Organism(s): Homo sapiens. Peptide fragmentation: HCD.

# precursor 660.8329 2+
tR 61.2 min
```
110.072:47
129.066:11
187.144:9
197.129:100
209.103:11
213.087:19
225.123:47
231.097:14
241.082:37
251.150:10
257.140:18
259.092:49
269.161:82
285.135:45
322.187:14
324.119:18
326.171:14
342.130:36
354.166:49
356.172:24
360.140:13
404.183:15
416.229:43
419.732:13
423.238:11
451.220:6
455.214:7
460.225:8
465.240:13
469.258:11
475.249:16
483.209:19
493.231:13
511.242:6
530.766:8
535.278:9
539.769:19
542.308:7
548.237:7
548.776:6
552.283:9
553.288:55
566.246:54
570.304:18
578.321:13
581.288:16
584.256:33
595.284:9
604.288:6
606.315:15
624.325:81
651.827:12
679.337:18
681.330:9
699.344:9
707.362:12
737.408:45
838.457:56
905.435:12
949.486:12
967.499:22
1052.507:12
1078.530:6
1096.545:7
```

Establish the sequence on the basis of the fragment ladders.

The neutral mass calculated from the precursor m/z 660.8329 and charge 2+ is 1319.651 Da.

The y series is read from the C-terminus and starts from water plus a proton (19.018):
y2 269.161: +250.143 = a gap that fits H + L/I (order open)
y3 416.229: +147.068 = F
y4 553.288: +137.059 = H
y5 624.325: +71.037 = A
y6 737.408: +113.083 = L/I
y7 838.457: +101.049 = T
y8 967.499: +129.042 = E
y9 1096.545: +129.046 = E
Last y ion to whole peptide (MH+): 224.11 = a stretch of undetermined residues

b series, N-terminal end first, starting from the mass of a proton (1.007):
b ion 225.123: +224.116 = a stretch of undetermined residues
b ion 354.166: +129.043 = E
b ion 483.209: +129.043 = E
b ion 584.256: +101.047 = T
b ion 905.435: +321.179 = a stretch of undetermined residues
b ion 1052.507: +147.072 = F
From the final b ion to the whole peptide (MH+ minus water): 250.14 = a gap that fits H + L/I (order open)

So far the sequence reads [224.116 Da]EETLAHF[250.143 Da], with masses in place of the unread parts. L = Leu or Ile.

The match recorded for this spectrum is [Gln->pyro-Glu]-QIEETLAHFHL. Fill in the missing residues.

224.116: [Gln->pyro-Glu]-QI, 224.116 by calculation
250.143: HL, 250.143 by calculation
The peptide's calculated mass is 1319.651 Da.

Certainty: confident, 99%
Ion assignments:
- H immonium, 110.072
- a2, 197.129
- internal-AH, 209.103
- internal-ET-H2O, 213.087
- b2, 225.123
- internal-ET, 231.097
- internal-EE-H2O, 241.082
- y2-H2O, 251.150
- internal-HF-CO, 257.140
- internal-EE, 259.092
- y2, 269.161
- internal-HF, 285.135
- internal-LAH, 322.187
- a3, 326.171
- internal-EET-H2O, 342.130
- b3, 354.166
- internal-AHF, 356.172
- internal-EET, 360.140
- y3, 416.229
- y7²⁺, 419.732
- internal-TLAH, 423.238
- a4, 455.214
- internal-LAHF, 469.258
- y8-H2O²⁺, 475.249
- b4, 483.209
- internal-AHFH, 493.231
- y4-H2O, 535.278
- y9-H2O²⁺, 539.769
- y9²⁺, 548.776
- y4, 553.288
- b5-H2O, 566.246
- b5, 584.256
- b10²⁺, 595.284
- y5, 624.325
- parent-H2O²⁺, 651.827
- b6-H2O, 679.337
- y6, 737.408
- y7, 838.457
- b8, 905.435
- y8-H2O, 949.486
- y8, 967.499
- b9, 1052.507
- y9-H2O, 1078.530
- y9, 1096.545